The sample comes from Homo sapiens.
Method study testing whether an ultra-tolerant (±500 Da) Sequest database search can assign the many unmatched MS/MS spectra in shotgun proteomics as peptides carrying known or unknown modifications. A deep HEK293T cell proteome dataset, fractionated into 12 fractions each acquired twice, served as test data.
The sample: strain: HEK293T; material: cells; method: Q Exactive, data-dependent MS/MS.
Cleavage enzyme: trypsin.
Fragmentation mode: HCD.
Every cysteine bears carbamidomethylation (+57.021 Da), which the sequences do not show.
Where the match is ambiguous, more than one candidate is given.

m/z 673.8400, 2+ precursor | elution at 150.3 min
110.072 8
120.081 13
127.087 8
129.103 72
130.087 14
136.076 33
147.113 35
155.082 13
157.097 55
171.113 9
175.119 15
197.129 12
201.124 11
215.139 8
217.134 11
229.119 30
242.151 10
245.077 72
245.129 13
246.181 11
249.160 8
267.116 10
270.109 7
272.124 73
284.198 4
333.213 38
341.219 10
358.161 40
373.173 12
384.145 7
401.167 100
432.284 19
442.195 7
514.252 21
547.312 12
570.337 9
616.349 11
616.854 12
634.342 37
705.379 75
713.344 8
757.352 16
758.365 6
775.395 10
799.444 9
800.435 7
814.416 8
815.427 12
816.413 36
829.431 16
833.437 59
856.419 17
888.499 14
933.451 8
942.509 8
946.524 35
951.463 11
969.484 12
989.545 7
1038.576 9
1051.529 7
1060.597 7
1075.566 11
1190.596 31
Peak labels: 147.113 is y1 +K, 246.181 is y2 +V, 333.213 is y3 +S, 432.284 is y4 +V, 547.312 is y5 +D, 634.342 is y6 +S, 705.379 is y7 +A, 833.437 is y8 +Q, 946.524 is y9 +L, 1075.566 is y10 +E, 1190.596 is y11 +D, 157.097 is b1 +[+43.0058]-L, 272.124 is b2 +D, 401.167 is b3 +E, 514.252 is b4 +L, 713.344 is b6 +QA, 130.087 is y1-17, 815.427 is y8-18, 816.413 is y8-17, 129.103 is a1, 373.173 is a3, 242.151 is LQ internal, 245.077 is DE internal, 358.161 is DEL internal
Likeliest peptide: [+43.0058]-LDELQASDVSVK
ID confidence: 90%
Alternative assignments: none found
Modifications: carbamylation on the N-terminus; Formula: C56H95N15O23; Calculated mass: 1345.6725 Da; Error: -5.3 ppm; Share of listed intensity explained: 67%; Protein: Nucleoprotein TPR (TPR, P12270); Precursor neutral mass: 1345.665 Da; Residues the ladder does not order: none